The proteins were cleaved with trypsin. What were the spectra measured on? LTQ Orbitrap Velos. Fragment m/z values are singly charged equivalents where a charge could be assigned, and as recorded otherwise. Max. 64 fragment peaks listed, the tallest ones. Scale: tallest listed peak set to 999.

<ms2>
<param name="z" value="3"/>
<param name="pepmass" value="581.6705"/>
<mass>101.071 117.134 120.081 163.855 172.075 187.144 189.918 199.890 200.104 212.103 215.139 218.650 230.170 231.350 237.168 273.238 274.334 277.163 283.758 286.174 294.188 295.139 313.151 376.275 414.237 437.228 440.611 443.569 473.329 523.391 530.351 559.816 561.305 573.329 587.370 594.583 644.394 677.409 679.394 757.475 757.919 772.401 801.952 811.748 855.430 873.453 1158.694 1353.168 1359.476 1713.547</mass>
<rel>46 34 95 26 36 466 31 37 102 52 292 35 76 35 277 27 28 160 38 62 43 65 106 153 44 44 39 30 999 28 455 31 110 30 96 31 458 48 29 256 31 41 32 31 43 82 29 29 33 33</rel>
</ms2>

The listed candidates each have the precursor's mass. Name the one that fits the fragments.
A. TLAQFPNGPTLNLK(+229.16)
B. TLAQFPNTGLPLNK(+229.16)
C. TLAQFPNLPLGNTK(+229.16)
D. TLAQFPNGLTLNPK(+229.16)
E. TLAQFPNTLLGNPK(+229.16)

E; TLAQFPNTLLGNPK(+229.16).

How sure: almost certain, 99%
Fragment matches:
376.28,y1+
473.33,y2+
237.17,y2++
587.37,y3+
294.19,y3++
644.39,y4+
757.48,y5+
215.14,b2+
286.17,b3+
414.24,b4+
561.31,b5+
772.40,b7+
873.45,b8+
855.43,b8-H2O+
187.14,a2+
200.10,int(AQ)
212.10,int(PN)
295.14,int(PNT-H2O)
313.15,int(PNT)
101.07,imm. Q
120.08,imm. F
230.17,intact tag